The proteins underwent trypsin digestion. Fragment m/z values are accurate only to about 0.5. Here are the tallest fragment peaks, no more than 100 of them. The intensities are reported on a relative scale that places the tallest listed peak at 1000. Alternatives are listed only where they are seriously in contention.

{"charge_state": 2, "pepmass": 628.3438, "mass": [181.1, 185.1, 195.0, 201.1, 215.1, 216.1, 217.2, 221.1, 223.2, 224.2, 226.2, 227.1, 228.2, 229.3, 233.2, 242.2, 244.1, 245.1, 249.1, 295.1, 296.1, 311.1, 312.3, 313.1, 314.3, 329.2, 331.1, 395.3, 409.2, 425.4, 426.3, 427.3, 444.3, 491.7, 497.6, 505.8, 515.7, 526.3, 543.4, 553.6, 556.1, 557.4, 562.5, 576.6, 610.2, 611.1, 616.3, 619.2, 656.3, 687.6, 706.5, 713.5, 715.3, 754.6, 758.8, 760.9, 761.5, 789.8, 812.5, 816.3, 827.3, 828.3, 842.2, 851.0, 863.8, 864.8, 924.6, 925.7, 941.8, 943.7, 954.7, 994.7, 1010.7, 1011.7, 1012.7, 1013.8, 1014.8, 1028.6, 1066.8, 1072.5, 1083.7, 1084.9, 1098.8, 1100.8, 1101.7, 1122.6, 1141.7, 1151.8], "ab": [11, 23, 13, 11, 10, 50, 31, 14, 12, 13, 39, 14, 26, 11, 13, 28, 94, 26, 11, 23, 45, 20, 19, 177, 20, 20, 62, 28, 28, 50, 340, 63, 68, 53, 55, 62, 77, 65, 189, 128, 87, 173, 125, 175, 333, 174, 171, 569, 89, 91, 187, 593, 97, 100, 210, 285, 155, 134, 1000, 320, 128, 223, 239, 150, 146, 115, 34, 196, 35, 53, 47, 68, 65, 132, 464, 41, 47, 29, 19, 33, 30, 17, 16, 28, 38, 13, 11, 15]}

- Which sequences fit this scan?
  NESIVGVMLASK[+8.0142] (very strong, 99%)

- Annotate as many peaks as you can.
  a2 at 216.1; b2-H2O at 226.2; y2 at 242.2; b2 at 244.1; y3 or b3-H2O at 313.1; b3 at 331.1; y4-NH3 at 409.2; y4 or b4-H2O at 426.3; b4 at 444.3; b5-NH3 at 526.3; b5 at 543.4; y5 at 557.4; y11-H2O++ at 562.5; precursor-H2O++ at 619.2; y6 at 656.3; y7 at 713.5; y8 at 812.5; y9 at 925.7; b9 at 943.7; y10-H2O at 994.7; y10 at 1012.7; y10 M+1 at 1013.8; b11-H2O at 1083.7; b11 at 1101.7

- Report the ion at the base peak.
  m/z 812.5 represents y8, namely the last 8 residues (VGVMLASK), charge 1+.

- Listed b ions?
  b2, b3, b4, b5, b9 and b11.